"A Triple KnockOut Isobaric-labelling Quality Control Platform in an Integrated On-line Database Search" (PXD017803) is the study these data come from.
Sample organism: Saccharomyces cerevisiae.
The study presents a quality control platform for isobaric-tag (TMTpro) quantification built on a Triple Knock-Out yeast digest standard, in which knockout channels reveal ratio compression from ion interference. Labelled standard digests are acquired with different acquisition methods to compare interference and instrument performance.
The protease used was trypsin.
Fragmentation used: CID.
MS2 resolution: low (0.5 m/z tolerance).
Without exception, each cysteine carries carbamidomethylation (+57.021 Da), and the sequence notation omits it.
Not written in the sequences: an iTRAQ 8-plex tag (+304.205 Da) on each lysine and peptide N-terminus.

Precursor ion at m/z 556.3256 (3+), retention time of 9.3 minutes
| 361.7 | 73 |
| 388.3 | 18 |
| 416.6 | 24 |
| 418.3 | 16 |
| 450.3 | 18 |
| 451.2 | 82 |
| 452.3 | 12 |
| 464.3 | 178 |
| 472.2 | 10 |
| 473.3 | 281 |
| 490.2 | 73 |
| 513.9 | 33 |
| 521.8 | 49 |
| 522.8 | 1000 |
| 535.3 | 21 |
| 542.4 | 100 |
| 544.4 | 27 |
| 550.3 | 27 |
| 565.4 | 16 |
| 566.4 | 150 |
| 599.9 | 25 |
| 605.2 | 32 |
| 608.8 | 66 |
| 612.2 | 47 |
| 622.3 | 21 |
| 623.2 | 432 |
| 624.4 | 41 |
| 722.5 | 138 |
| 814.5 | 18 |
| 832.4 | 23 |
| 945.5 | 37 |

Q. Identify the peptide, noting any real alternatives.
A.
  NAPSGTLVGDK - very high

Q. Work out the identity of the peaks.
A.
m/z 361.7: y4^2+
m/z 416.6: b6^2+
m/z 451.2: y1
m/z 452.3: y1 13C
m/z 464.3: b7-H2O^2+
m/z 473.3: b7^2+ or b2-NH3
m/z 490.2: b2
m/z 513.9: b8-H2O^2+
m/z 522.8: b8^2+
m/z 542.4: b9-H2O^2+
m/z 550.3: prec-H2O^3+
m/z 566.4: y2
m/z 599.9: b10-H2O^2+
m/z 605.2: y3-H2O
m/z 608.8: b10^2+
m/z 623.2: y3
m/z 624.4: y3 13C
m/z 722.5: y4
m/z 832.4: b6
m/z 945.5: b7